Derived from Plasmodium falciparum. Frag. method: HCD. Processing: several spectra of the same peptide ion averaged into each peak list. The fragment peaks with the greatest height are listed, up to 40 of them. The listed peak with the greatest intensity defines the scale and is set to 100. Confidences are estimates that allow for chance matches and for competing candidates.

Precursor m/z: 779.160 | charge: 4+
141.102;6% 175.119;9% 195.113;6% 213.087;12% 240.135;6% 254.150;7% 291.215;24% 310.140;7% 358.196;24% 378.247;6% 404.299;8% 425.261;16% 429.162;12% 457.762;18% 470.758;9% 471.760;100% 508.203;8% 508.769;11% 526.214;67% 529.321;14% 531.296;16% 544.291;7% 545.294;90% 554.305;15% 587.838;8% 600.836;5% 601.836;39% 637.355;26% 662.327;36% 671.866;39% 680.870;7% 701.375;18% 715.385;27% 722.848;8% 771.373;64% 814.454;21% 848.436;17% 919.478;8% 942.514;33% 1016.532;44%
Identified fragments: 471.76 b7++ | 545.29 b8++ | 526.21 internal-PPDTD | 771.37 y13++ | 1016.53 y8 | 671.87 b11-H2O++ | 601.84 b9++ | 942.51 b7 | 715.39 b5 | 637.36 b10++ | 358.20 b5++ | 814.45 b6 | 701.38 y5 | 848.44 y6 | 425.26 y3 | 554.31 y4 | 529.32 b3 | 213.09 internal-PD | 429.16 internal-PDTD | 508.77 y8++ | 175.12 y1 | 722.85 y12++ | 919.48 y7 | 310.14 internal-PPD | 680.87 b11++ | 195.11 internal-PP
Ranking:
#1 [+144.1021]-LRDADVQFLASVLPPDTDPAFFEHLR, 99%
PTMs: an iTRAQ 4-plex tag on the N-terminus; Molecular formula: C140[13C]3H217N36[15N]O41; Calculated monoisotopic mass: 3112.6104 Da; Intensity explained: 82%; Bond coverage: 17 of 25; Stretches of unproven order: L1-D3, A4-D5, V12-L13, P15-D18, H24-L25